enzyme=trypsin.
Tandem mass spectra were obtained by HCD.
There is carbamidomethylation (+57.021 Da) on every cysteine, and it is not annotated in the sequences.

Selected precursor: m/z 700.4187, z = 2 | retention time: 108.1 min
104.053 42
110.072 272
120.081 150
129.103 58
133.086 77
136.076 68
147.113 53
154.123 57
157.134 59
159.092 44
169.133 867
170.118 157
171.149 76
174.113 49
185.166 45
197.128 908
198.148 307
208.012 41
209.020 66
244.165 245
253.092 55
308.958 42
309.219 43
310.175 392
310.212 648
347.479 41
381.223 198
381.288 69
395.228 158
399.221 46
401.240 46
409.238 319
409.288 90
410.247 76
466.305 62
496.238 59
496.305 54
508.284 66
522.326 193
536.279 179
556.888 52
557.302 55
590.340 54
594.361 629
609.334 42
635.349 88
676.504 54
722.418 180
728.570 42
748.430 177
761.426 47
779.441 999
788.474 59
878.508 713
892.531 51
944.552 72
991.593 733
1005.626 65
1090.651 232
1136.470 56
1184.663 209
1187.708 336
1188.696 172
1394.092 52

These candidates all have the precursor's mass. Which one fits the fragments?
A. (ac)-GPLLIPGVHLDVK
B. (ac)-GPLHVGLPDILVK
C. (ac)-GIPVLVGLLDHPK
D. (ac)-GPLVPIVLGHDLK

C, (ac)-GIPVLVGLLDHPK.

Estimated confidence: 99%
Fragment matches: 110.072 H immonium | 129.103 y1-H2O | 147.113 y1 | 169.133 internal-PV-CO | 197.128 internal-PV | 244.165 y2 | 253.092 internal-DH | 310.175 b3 | 310.212 internal-IPV | 381.223 y3 | 399.221 internal-GLLD | 409.238 b4 | 496.305 y9++ | 522.326 b5 | 594.361 y11++ | 609.334 y5 | 722.418 y6 | 761.426 y7-H2O | 779.441 y7 | 878.508 y8 | 991.593 y9 | 1090.651 y10 | 1187.708 y11